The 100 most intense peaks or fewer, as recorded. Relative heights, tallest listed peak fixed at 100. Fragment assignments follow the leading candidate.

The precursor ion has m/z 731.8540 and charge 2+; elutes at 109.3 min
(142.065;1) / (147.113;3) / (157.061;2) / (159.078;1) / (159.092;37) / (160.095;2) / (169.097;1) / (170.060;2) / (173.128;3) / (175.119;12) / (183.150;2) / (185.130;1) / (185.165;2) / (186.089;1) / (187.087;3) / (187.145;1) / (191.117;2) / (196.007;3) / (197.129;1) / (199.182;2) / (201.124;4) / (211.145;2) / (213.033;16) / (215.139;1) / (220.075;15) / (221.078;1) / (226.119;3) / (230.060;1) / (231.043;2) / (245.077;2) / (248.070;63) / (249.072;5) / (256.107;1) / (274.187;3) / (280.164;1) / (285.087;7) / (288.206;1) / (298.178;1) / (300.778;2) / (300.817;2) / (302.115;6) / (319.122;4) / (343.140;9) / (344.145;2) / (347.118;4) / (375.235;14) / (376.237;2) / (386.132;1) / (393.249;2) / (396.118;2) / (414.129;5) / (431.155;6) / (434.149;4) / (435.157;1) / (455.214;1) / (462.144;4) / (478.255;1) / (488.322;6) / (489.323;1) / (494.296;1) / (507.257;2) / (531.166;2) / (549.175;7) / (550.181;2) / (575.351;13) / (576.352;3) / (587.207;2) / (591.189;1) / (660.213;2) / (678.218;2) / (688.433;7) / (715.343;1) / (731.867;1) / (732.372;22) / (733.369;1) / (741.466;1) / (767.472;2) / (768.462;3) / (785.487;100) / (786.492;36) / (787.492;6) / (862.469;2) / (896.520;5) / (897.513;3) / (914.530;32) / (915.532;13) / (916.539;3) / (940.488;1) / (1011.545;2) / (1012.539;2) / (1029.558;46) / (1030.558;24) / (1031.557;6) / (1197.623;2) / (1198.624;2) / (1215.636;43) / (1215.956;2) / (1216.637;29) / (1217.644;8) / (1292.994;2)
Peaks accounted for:
159.092	immonium W
160.095	immonium W+i
173.128	internal-LS-CO
175.119	y1
183.150	internal-PL-CO
187.145	internal-IT-CO
197.129	internal-IT-H2O
201.124	internal-LS
211.145	internal-PL
215.139	internal-IT
220.075	a2
221.078	a2+i
230.060	b2-H2O
245.077	internal-DE
248.070	b2
249.072	b2+i
274.187	y2
280.164	internal-PLS-H2O
298.178	internal-PLS
302.115	internal-WD
319.122	internal-C(cam)W-CO
347.118	internal-C(cam)W
375.235	y3
376.237	y3+i
393.249	y7^2
431.155	internal-WDE
434.149	b3
455.214	internal-DEPL
462.144	internal-C(cam)WD
488.322	y4
489.323	y4+i
531.166	b4-H2O
549.175	b4
550.181	b4+i
575.351	y5
576.352	y5+i
591.189	internal-C(cam)WDE
660.213	b5-H2O
678.218	b5
688.433	y6
767.472	y7-H2O
768.462	y7-NH3
785.487	y7
786.492	y7+i
787.492	y7+2i
896.520	y8-H2O
914.530	y8
915.532	y8+i
916.539	y8+2i
1011.545	y9-H2O
1029.558	y9
1030.558	y9+i
1031.557	y9+2i
1197.623	y10-H2O
1198.624	y10-H2O+i
1215.636	y10
1216.637	y10+i
1217.644	y10+2i
Matches:
1. SC(cam)WDEPLSITVR (confidence 0.99)
Mods: carbamidomethylation on C2
Elemental formula: C63H99N17O21S
Theoretical neutral mass: 1461.6922 Da
Explained intensity: 83%
Bonds covered: 10 of 11
Order taken from the database: S1-C2

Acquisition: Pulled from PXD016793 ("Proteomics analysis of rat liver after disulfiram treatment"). The material is from Rattus norvegicus. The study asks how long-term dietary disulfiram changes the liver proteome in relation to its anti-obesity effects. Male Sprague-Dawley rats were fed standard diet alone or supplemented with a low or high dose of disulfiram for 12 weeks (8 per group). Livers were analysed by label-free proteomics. Sample details: strain: Sprague-Dawley; material: liver; treatment: none (standard diet alone); dose: 0 mg/kg body weight; medium: standard diet; time: 12 weeks. Protease used: trypsin. Fragmentation: HCD; instrument: Q Exactive.